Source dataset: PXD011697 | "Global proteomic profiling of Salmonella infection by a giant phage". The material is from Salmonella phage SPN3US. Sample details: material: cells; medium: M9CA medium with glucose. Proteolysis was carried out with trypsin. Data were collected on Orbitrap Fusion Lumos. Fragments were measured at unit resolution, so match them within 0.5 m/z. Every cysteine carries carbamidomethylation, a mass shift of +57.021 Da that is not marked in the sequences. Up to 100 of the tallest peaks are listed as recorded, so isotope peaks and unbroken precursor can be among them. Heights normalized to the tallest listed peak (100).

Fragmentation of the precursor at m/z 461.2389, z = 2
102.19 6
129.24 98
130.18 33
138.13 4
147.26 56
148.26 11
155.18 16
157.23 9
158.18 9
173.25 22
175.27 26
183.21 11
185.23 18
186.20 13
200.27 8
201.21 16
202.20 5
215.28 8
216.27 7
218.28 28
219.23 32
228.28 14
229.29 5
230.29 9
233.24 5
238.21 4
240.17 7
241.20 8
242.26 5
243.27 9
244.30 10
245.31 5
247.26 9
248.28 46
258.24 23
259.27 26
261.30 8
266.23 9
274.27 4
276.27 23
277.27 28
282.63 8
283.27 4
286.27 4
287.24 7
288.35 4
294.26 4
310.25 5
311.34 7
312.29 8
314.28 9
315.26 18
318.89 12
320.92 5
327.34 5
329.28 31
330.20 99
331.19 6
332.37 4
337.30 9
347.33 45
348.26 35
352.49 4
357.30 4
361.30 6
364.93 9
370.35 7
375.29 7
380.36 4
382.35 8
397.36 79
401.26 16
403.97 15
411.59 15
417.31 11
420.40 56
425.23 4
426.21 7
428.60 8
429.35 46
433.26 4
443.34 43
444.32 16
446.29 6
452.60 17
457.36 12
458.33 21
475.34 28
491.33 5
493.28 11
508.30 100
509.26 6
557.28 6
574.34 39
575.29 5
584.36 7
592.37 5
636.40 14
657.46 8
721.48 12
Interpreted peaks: 147.26 y1+; 248.28 y2+; 347.33 y3+; 475.34 y4+; 574.34 y5+; 721.48 y6+; 201.21 b2+; 129.24 y1-H2O+; 230.29 y2-H2O+; 457.36 y4-H2O+; 458.33 y4-NH3+; 183.21 b2-H2O+; 330.20 b3-H2O+; 102.19 a1+; 173.25 a2+; 452.60 precursor-H2O++
Suggested sequence: EAM(+15.99)VQVTK 0.99
Modified residues: oxidation on M3
Formula: C38H68N10O14S
Calculated monoisotopic mass: 920.4637 Da
Precursor mass error: -0.5 ppm
Protein match: Uncharacterized protein (SPN3US_0031, G5DEC4)
Protein positions: 439-446
Precursor neutral mass: 920.463 Da
Residues whose order the peaks leave open: E1-A2